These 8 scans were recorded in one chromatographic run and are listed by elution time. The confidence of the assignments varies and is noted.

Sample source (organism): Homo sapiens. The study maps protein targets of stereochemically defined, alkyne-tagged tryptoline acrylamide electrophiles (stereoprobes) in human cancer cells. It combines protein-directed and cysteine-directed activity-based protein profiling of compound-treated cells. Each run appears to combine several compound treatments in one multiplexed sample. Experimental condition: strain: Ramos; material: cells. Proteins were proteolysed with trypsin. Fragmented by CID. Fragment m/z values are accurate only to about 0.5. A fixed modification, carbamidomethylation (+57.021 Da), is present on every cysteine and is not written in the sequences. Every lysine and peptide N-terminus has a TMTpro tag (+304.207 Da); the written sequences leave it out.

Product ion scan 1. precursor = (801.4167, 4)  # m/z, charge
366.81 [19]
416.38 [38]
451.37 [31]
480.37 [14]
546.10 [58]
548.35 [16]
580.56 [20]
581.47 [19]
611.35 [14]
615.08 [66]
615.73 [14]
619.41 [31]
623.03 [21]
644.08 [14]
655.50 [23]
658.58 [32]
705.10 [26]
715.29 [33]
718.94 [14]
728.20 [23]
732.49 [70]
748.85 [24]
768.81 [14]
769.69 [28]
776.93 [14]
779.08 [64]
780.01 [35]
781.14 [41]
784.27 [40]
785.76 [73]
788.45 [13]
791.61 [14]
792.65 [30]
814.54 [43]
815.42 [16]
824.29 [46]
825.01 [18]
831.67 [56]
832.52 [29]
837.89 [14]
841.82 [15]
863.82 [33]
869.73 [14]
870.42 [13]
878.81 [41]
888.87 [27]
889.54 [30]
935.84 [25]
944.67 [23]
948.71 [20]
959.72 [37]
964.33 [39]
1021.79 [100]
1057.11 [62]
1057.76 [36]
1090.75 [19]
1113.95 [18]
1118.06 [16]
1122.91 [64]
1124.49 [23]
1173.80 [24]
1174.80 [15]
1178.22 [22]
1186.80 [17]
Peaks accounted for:
451.37	y1 +K
623.03	y8^2
658.58	y9^2 +A
779.08	y11^2 +QL
814.54	y12^2 +A
878.81	y13^2 +Q
964.33	y15^2 +GN
1021.79	y16^2 +D
1057.11	y17^2 +A
1122.91	y18^2 +M
1186.80	y19^2 +Q
791.61	y19^3
548.35	b2 +EN
619.41	b3 +A
732.49	b4 +L
831.67	b5 +V
959.72	b6 +Q
1090.75	b7 +M
788.45	b12^2
824.29	b13^2 +A
944.67	b15^2 +QL
935.84	y14^2 or b15-H2O^2
832.52	b5+i
Candidates, best first:
- ENALVQMADGNQAQLAM[Oxidation]SHLN[Deamidated]GHK | weak
- ENALVQMADGNQAQLAMSHLN[Deamidated]GH[Oxidation]K | very weak
Too few site-determining ions to place the modification firmly.
Source protein: Polypyrimidine tract-binding protein 1 (PTBP1, P26599)
Organism: Homo sapiens

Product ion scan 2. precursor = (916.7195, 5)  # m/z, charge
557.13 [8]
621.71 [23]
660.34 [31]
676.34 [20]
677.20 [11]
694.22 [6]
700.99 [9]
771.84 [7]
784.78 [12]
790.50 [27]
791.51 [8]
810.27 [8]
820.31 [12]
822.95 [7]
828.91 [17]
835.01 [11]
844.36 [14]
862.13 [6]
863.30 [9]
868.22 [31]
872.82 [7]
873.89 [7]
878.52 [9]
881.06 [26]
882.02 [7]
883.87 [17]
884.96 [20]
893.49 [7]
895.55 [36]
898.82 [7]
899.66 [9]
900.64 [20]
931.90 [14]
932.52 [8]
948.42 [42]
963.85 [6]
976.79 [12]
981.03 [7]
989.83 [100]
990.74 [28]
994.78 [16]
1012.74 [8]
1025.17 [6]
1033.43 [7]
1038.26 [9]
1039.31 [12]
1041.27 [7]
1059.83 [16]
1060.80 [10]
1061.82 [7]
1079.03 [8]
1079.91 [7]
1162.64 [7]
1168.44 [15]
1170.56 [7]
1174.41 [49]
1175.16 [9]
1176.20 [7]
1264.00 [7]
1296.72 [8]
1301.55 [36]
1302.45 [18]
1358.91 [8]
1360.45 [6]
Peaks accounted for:
883.87	y2 +KK
1012.74	y3 +E
784.78	y8^2
820.31	y9^2 +A
989.83	y12^2 +PEL
1039.31	y13^2 +V
1296.72	y19^2
1041.27	y21^3 +PK
1174.41	y26^3
1264.00	y29^3 +PTA
790.50	b5
1059.83	b8 +PTA
1301.55	b22^2
994.78	b15^2 or y3-H2O
791.51	b5+i
1060.80	b8+i
Candidates, best first:
- SDSPVPTAPTSGGPKPSTASAVPELATDPELEKK as its M+1 isotope | strong
Monoisotopic mass: 4577.5222 Da
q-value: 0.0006
Source protein: N(6)-adenosine-methyltransferase catalytic subunit METTL3 (METTL3, Q86U44)
Organism: Homo sapiens
Order not fixed by the main ion series: S1-V5, P6-A8, P9-G13, P14-K15, P16-A21, P23-L25, T27-L31

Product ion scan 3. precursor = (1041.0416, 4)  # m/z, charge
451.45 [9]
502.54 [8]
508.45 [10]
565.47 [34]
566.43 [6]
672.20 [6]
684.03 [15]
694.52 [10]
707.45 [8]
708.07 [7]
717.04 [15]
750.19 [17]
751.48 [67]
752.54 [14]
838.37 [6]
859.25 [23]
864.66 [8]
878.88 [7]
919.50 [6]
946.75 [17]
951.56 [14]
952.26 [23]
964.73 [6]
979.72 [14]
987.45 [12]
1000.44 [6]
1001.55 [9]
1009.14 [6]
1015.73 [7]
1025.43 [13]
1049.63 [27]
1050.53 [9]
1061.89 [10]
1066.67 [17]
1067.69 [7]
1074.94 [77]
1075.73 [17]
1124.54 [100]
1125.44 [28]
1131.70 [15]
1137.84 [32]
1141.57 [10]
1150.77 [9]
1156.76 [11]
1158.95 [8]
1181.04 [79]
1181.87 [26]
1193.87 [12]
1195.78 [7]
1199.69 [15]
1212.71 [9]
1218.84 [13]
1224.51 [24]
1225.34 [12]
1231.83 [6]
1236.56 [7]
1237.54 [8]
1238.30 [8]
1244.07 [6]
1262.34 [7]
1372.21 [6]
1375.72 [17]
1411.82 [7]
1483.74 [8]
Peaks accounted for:
451.45	y1 +K
508.45	y2 +G
565.47	y3 +G
694.52	y4 +E
751.48	y5 +G
864.66	y6 +L
979.72	y7 +D
1066.67	y8 +S
1195.78	y9 +E
1411.82	y11 +SE
502.54	b7^2
708.07	b11^2
952.26	b16^2
1025.43	b17^2 +F
1074.94	b18^2 +V
1124.54	b19^2 +V
1181.04	b20^2 +L
1375.72	b24^2
1049.63	y8-NH3
566.43	y3+i
752.54	y5+i
1050.53	y8-NH3+i
1067.69	y8+i
Candidates, best first:
- LIAASSRPN[Deamidated]QASSEGQFVVLSSSQSEESDLGEGGK | weak
- LIAASSRPNQ[Deamidated]ASSEGQFVVLSSSQSEESDLGEGGK | very weak
- LIAASSRPNQASSEGQ[Deamidated]FVVLSSSQSEESDLGEGGK | very weak
Source protein: DCC-interacting protein 13-alpha (APPL1, Q9UKG1)
Organism: Homo sapiens

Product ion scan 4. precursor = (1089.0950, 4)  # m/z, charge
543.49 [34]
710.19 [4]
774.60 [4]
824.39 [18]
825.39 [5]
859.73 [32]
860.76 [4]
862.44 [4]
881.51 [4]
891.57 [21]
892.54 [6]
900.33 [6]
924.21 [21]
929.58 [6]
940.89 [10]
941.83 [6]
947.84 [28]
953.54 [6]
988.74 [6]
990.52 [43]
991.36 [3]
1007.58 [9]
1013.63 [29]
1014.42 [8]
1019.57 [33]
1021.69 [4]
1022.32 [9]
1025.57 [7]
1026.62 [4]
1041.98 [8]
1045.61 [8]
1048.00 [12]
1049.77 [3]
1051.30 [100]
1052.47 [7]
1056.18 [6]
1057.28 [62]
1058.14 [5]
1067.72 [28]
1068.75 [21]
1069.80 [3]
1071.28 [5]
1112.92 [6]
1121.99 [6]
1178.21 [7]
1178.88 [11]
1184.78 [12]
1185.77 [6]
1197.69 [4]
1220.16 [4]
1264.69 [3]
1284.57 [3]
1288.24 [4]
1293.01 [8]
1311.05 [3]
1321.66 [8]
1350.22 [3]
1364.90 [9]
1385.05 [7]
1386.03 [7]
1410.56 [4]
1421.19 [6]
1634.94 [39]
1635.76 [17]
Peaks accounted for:
891.57	y9
543.49	y11^2 +PP
1184.78	y12 +V
1056.18	y22^2
824.39	b9^2
859.73	b10^2 +A
1022.32	b13^2 +PQV
1178.88	b16^2 +SLL
1293.01	b18^2 +TQ
1350.22	b20^2 +GG
1386.03	b21^2 +A
924.21	b21^3
1421.19	b22^2 +A
947.84	b22^3
1019.57	b24^3 +QS
1057.28	b25^3 +L
1634.94	b26^2 +V
1364.90	b35^3
990.52	b23^3 or y21-H2O^2
892.54	y9+i
1185.77	y12+i
Candidates, best first:
- AETEHN[Deamidated]KEVAPQVSLLTQGGAAQSLVPPGASLATESR | moderate
- AETEHNKEVAPQVSLLTQGGAAQSLVPPGASLATESR as its M+1 isotope | very weak
- AETEHNKEVAPQVSLLTQ[Deamidated]GGAAQSLVPPGASLATESR | very weak
- AETEHNKEVAPQ[Deamidated]VSLLTQGGAAQSLVPPGASLATESR | very weak
Either deamidation, or the instrument picked a heavier isotope.
Source protein: A-kinase anchor protein 13 (AKAP13, Q12802)
Organism: Homo sapiens

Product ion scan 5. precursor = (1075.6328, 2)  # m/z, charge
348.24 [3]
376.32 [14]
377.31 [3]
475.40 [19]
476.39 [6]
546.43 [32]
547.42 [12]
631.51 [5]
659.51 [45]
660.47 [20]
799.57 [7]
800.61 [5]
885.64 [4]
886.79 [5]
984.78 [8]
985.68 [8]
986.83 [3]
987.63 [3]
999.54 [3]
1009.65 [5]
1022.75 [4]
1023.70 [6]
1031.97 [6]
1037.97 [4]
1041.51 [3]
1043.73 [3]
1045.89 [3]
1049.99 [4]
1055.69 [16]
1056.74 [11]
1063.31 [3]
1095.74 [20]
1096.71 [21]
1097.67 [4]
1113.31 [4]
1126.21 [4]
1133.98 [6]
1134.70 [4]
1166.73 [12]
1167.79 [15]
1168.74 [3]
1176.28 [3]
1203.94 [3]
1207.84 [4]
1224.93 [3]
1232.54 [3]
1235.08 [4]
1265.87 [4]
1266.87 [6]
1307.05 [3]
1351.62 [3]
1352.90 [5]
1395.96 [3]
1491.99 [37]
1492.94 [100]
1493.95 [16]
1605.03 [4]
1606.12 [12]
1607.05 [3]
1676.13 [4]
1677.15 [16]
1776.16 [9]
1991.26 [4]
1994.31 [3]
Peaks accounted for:
799.57	y7
1095.74	y10 +PAQ
1166.73	y11 +A
1265.87	y12 +V
1491.99	y14 +PE
1605.03	y15 +L
1676.13	y16 +A
376.32	b1 +A
475.40	b2 +V
546.43	b3 +A
659.51	b4 +L
885.64	b6 +PE
984.78	b7 +V
1055.69	b8 +A
1134.70	b9-H2O
348.24	a1
631.51	a4
377.31	b1+i
476.39	b2+i
547.42	b3+i
660.47	b4+i
1056.74	b8+i
Candidates, best first:
- AVALPEVAPAQPLTEALR | strong
Monoisotopic mass: 2149.2431 Da
Error: +3.7 ppm
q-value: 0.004
Source protein: Integrator complex assembly factor BRAT1 (BRAT1, Q6PJG6)
Organism: Homo sapiens
Peptide ends: one end was not made by the enzyme
Order not fixed by the main ion series: P5-E6, P9-Q11, P12-R18

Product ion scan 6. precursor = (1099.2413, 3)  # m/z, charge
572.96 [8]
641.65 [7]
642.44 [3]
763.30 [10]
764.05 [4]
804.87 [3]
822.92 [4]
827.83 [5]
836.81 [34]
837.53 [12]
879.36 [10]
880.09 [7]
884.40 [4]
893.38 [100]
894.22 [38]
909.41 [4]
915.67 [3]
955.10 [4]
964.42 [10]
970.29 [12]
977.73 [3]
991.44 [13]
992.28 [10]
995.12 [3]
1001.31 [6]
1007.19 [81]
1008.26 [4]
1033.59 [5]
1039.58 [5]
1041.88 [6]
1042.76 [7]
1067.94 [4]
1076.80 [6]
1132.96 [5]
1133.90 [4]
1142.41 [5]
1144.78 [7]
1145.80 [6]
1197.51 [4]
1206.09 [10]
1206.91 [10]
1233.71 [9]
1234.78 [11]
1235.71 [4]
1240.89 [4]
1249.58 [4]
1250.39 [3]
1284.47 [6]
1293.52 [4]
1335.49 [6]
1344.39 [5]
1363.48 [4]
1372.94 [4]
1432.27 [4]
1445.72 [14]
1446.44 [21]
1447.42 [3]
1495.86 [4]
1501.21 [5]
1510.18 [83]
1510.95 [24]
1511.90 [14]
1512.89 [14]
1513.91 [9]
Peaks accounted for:
1144.78	b7
572.96	b7^2
763.30	b11^2
836.81	b12^2 +F
893.38	b13^2 +I
991.44	b15^2 +PV
1206.09	b19^2
1445.72	b24^2
1145.80	b7+i
Candidates, best first:
- RVVQELDHGGEFIPVTSLQSSTGFQPY | strong
Monoisotopic mass: 3294.6845 Da
Error: +5.3 ppm
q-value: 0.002
Source protein: Gasdermin-D (GSDMD, P57764)
Organism: Homo sapiens
Peptide ends: one end was not made by the enzyme
Order not fixed by the main ion series: R1-D7, H8-E11, P14-V15, T16-Q19, S20-F24, Q25-Y27

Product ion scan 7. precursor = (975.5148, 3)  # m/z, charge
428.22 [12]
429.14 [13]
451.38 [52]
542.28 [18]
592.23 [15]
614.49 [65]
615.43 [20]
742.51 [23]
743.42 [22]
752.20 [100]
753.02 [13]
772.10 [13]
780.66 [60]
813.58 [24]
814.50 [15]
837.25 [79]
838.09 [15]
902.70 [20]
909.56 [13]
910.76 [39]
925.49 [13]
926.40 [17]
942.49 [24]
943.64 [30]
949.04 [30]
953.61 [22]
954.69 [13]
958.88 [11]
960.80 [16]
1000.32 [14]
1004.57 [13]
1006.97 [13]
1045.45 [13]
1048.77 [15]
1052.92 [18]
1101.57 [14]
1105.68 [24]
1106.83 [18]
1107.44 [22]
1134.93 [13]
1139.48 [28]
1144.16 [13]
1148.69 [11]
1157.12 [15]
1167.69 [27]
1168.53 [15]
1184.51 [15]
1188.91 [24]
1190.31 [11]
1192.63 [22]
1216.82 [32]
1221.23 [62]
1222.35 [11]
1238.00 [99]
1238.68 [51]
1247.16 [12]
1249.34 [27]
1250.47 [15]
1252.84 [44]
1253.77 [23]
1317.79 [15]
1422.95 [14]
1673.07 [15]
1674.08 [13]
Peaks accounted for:
451.38	y1 +K
614.49	y2 +Y
742.51	y3 +Q
813.58	y4 +A
942.49	y5 +E
1105.68	y6 +Y
1252.84	y7 +F
1422.95	y9 +GI
1004.57	b7
1317.79	b10 +ALE
752.20	b12^2 +NA
780.66	b13^2 +G
1673.07	b14 +I
837.25	b14^2
910.76	b15^2 +F
1238.00	b20^2
925.49	y13^2 or y5-NH3
615.43	y2+i
814.50	y4+i
1106.83	y6+i
1253.77	y7+i
1674.08	b14+i
Candidates, best first:
- N[Deamidated]GPSLTEALENAGIFYEAQYK | strong
Monoisotopic mass: 2923.5100 Da
Error: +4.3 ppm
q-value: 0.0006
Source protein: Regulation of nuclear pre-mRNA domain-containing protein 2 (RPRD2, Q5VT52)
Organism: Homo sapiens
Order not fixed by the main ion series: N1-E7, A8-E10, N11-A12

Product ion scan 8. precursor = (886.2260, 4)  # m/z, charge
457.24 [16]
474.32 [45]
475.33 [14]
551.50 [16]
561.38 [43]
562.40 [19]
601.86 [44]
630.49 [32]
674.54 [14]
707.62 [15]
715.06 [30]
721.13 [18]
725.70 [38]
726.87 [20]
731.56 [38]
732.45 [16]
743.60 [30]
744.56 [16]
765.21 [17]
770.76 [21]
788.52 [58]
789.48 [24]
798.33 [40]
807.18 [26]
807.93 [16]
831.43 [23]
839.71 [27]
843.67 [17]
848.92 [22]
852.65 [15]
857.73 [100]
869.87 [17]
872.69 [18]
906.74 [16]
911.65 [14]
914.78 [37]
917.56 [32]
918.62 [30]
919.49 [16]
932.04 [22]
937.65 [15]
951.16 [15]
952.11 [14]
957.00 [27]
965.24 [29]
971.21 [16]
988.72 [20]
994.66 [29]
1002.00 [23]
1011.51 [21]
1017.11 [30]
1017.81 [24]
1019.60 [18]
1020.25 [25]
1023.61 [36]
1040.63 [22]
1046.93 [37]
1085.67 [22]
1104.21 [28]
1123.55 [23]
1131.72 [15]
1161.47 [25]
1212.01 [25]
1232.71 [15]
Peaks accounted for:
474.32	y4
561.38	y5 +S
674.54	y6 +L
731.56	y7 +G
788.52	y8 +G
917.56	y9 +E
1131.72	y11 +DV
1232.71	y12 +T
914.78	y18^2
965.24	y19^2 +T
1046.93	y20^2 +Y
1104.21	y21^2 +D
1161.47	y22^2 +N
1212.01	y23^2 +T
630.49	b3 +VLI
743.60	b4 +I
1019.60	b16^2
475.33	y4+i
562.40	y5+i
732.45	y7+i
744.56	b4+i
789.48	y8+i
Candidates, best first:
- VLIISTSTTNDYTPQVSAITDVEGGLSDALR as its M+1 isotope | very strong
Monoisotopic mass: 3539.8531 Da
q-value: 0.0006
Source protein: Biorientation of chromosomes in cell division protein 1-like 1 (BOD1L1, Q8NFC6)
Organism: Homo sapiens
Order not fixed by the main ion series: V1-I3, S5-T8, P14-V16, S17-I19, D21-V22, D28-R31